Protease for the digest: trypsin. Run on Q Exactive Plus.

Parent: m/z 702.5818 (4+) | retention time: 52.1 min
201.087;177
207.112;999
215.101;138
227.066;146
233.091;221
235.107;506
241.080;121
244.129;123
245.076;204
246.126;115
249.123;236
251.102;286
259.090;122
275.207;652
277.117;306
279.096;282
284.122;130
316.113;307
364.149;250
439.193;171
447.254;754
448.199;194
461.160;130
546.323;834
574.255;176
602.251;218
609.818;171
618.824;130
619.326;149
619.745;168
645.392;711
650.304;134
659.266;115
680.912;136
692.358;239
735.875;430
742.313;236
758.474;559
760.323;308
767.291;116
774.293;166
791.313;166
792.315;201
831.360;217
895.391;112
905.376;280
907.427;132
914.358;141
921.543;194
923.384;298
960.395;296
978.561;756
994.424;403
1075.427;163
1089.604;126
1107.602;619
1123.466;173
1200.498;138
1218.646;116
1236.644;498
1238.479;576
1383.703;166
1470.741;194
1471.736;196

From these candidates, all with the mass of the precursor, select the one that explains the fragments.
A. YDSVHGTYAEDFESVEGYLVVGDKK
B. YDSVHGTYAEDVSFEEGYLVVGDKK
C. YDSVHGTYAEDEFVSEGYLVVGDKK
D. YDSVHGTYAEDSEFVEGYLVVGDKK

Candidate B, YDSVHGTYAEDVSFEEGYLVVGDKK. The matched b and y ions number 17 for A, 22 for B, 17 for C and 17 for D.

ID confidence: firm, 99%
Fragment annotation:
- internal-AE, 201.087
- internal-YA-CO, 207.112
- internal-DV, 215.101
- internal-ED-H2O, 227.066
- internal-YA, 235.107
- internal-EE-H2O, 241.080
- internal-DK, 244.129
- internal-ED, 245.076
- internal-FE-CO, 249.123
- a2, 251.102
- internal-EE, 259.090
- y2, 275.207
- internal-FE, 277.117
- b2, 279.096
- internal-AED, 316.113
- internal-YAE, 364.149
- internal-DSVH, 439.193
- y4, 447.254
- y5, 546.323
- a5, 574.255
- b5, 602.251
- y11-H2O^2, 609.818
- y11^2, 618.824
- y11^2 M+1, 619.326
- b11^2, 619.745
- y6, 645.392
- y12^2, 692.358
- y13^2, 735.875
- b7-H2O, 742.313
- y7, 758.474
- b7, 760.323
- a8, 895.391
- b8-H2O, 905.376
- y8, 921.543
- b8, 923.384
- y9, 978.561
- b9, 994.424
- y10, 1107.602
- b10, 1123.466
- y11, 1236.644
- b11, 1238.479
- y12, 1383.703
- y13, 1470.741
- y13 M+1, 1471.736